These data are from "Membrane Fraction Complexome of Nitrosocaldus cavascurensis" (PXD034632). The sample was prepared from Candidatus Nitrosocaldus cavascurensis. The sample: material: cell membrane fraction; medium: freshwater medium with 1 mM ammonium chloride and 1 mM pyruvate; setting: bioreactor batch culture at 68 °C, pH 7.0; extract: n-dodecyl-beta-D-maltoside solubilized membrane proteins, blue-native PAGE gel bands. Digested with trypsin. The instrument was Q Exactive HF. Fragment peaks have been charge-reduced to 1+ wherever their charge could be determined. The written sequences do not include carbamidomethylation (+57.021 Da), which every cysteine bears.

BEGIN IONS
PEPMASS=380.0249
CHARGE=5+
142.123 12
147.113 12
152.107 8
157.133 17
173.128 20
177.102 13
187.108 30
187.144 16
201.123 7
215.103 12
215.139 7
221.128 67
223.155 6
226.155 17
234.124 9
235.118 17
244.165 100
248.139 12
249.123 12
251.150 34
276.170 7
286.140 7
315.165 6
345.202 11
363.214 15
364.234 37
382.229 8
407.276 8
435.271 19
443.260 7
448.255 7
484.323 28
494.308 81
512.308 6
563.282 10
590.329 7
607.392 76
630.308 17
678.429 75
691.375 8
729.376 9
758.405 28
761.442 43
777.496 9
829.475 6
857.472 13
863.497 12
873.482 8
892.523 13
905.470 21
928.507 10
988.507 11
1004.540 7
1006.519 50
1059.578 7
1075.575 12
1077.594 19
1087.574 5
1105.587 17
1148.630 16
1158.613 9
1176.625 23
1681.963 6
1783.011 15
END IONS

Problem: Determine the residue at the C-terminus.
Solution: K, lysine.

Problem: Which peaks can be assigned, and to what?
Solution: y1 147.113, y2 244.165, y4 494.308, y5 607.392, y6 678.429, y7 777.496, y8 892.523, y14+++ 512.308, y15 1681.963, y16 1783.011, b2 215.139, y2-H2O 226.155, y3-H2O 363.214, b8-H2O 873.482, a2 187.144, int DVA 286.140, int KAD 315.165, int ILH 364.234, int AILH 435.271, int KADK 443.260, int TFKA 448.255

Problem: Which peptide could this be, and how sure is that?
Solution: LTFKADKSIDVAILHPK (99%)

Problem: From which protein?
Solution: YNCE-like beta-propeller domain-containing protein (NCAV_0415, A0A2K5APS5), residues 74 to 90.

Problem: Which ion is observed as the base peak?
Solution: What appears at m/z 244.165 is y2, namely the last 2 residues (PK), charge 1+.